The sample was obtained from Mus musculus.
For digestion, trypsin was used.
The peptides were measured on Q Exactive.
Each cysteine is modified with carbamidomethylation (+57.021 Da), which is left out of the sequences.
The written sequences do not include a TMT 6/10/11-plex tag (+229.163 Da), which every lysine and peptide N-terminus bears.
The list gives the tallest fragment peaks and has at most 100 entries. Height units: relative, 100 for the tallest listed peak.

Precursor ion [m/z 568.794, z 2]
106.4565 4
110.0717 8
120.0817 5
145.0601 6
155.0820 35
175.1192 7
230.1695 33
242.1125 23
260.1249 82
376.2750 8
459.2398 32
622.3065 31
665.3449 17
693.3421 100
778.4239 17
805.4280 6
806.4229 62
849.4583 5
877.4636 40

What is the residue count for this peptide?
It has 10 residues.

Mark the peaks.
260.12: y3 +PGS | 459.24: b3 +GGD | 622.31: b4 +Y | 693.34: b5 +A | 806.42: b6 +L | 877.46: b7 +A | 145.06: y2-H2O | 242.11: y3-H2O | 665.34: a5 | 155.08: internal-PG | 230.17: whole tag

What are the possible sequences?
GGDYALAPGS - confident, 99%